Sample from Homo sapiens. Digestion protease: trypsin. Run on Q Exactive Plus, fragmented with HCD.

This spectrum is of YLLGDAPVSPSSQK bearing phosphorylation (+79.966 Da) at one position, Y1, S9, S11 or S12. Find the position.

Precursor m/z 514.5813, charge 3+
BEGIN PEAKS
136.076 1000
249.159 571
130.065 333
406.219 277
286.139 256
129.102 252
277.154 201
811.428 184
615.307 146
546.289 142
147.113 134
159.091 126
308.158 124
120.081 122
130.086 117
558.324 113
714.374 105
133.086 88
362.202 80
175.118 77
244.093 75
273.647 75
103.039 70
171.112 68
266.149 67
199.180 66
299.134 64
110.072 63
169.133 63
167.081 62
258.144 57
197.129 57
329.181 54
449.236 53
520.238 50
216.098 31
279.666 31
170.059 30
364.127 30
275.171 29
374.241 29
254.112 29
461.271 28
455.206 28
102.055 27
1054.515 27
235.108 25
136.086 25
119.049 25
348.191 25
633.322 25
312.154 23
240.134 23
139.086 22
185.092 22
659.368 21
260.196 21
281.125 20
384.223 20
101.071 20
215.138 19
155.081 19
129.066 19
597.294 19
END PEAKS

The fragment evidence, y5++ at 273.647, y4 at 449.236 and y5 at 546.289, agrees with S9 but not with S11. Judged by y5++ at 273.647, y3 at 362.202 and y5 at 546.289, the fit is to S9 and not to S12. Modification at S9 explains b2 at 277.154 and y8++ at 455.206; modification at Y1 does not. The modification is located at S9, i.e. YLLGDAPVS(+79.97)PSSQK.

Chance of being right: 99%
What each peak is:
101.071: imm. Q
129.102: y1-H2O
130.086: y1-NH3
136.076: imm. Y
147.113: y1
167.081: internal PS-H2O
169.133: internal PV-CO
171.112: internal LG
185.092: internal PS
197.129: internal PV
216.098: internal SQ
244.093: internal GDA
249.159: a2
258.144: y2-NH3
273.647: y5++
275.171: y2
277.154: b2
286.139: internal LGD
308.158: y6-H3PO4++
362.202: y3
364.127: internal PVS(+79.97)
406.219: y8-H3PO4++
449.236: y4
455.206: y8++
546.289: y5
615.307: b6-H2O
633.322: b6
714.374: y7-H3PO4
811.428: b8-H2O
1054.515: y11-H3PO4